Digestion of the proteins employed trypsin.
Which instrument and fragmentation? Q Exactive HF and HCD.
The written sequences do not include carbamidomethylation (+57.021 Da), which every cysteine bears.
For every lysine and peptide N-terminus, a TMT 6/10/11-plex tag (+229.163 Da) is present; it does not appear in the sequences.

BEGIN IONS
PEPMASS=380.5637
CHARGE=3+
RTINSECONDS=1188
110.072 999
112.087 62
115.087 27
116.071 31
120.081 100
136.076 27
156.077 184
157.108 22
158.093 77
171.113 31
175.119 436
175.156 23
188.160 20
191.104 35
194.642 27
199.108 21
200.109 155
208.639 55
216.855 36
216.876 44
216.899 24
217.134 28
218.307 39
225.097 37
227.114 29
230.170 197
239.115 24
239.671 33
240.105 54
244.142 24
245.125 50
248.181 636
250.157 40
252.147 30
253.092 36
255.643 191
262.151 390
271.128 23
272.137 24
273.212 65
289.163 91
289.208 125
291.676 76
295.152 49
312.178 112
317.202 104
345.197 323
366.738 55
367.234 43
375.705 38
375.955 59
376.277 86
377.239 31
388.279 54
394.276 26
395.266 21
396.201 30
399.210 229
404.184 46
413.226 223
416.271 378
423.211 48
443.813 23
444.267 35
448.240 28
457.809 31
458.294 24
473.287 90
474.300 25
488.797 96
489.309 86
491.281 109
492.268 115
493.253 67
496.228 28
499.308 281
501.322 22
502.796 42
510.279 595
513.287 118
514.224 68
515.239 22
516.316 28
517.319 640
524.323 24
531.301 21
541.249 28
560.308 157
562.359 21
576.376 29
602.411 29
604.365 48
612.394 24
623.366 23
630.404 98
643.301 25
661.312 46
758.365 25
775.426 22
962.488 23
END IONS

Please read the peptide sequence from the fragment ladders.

The precursor has m/z 380.5637 and charge 3+, which gives a neutral mass of 1138.669 Da.

For the y series, read from the C-terminus and start from water plus a proton (19.018):
y1 175.119: +156.101 = R
y2 312.178: +137.059 = H
y3 413.226: +101.048 = T
y4 510.279: +97.053 = P
y5 623.366: +113.087 = L/I
End of the y ladder to MH+: 516.31 = perhaps M + R, after taking off the terminal +229.16 (order unknown)

b series (read from the N-terminus; start 1.007, a proton):
b1 317.202: +316.195 = S with the terminal +229.16
b2 416.271: +99.069 = V
b3 517.319: +101.048 = T
b4 630.404: +113.085 = L/I

SVTLPTHR matches; calculated mass 1138.666 Da. The ladders do not distinguish L from I.

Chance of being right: 99%
Identified fragments: {"immonium H": 110.072, "immonium R-NH3": 112.087, "y1-H2O": 157.108, "y1-NH3": 158.093, "int PT-CO": 171.113, "y1": 175.119, "int PT": 199.108, "whole tag": 230.170, "int TH": 239.115, "y4^2": 255.643, "a1": 289.208, "y2-NH3": 295.152, "y2": 312.178, "b1": 317.202, "a2": 388.279, "y3-NH3": 396.201, "y3": 413.226, "b2": 416.271, "y4-H2O": 492.268, "y4-NH3": 493.253, "b3-H2O": 499.308, "y4": 510.279, "b3": 517.319, "a4": 602.411, "b4-H2O": 612.394, "y5": 623.366, "b4": 630.404}